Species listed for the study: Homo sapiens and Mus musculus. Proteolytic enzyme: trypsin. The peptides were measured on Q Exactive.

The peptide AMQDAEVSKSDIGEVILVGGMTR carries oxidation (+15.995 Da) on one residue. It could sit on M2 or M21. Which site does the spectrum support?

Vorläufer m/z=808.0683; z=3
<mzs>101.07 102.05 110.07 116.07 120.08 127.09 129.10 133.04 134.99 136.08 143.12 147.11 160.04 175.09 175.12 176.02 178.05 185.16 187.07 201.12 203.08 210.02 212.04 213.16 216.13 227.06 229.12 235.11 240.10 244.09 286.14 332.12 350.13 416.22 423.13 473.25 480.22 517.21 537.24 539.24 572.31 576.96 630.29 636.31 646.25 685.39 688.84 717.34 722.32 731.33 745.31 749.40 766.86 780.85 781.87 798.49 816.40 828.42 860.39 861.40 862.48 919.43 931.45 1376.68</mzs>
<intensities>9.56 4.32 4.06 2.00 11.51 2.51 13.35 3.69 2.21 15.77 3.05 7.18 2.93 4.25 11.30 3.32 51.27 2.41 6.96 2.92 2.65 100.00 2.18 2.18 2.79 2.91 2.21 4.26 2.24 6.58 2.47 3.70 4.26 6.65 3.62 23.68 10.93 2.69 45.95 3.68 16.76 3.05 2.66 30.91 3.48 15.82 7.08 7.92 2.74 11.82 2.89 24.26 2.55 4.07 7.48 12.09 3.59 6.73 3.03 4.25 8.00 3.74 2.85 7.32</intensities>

Site = M21; peptide = AMQDAEVSKSDIGEVILVGGM[Oxidation]TR. Compatible with y5 at 537.24, y6 at 636.31 and y7 at 749.40: M21. Not compatible: M2.

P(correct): 99%
Fragment matches: y1 = 175.12, y4 = 480.22, y5 = 537.24, y6 = 636.31, y7 = 749.40, y8 = 862.48, b2 = 203.08, b5 = 517.21, b6 = 646.25, b14²⁺ = 731.33, b15²⁺ = 780.85, y4-CH4SO = 416.22, y5-CH4SO = 473.25, y6-CH4SO = 572.31, y7-CH4SO = 685.39, b14-H2O²⁺ = 722.32, a2 = 175.09, internal DIG = 286.14, immonium Q = 101.07, immonium E = 102.05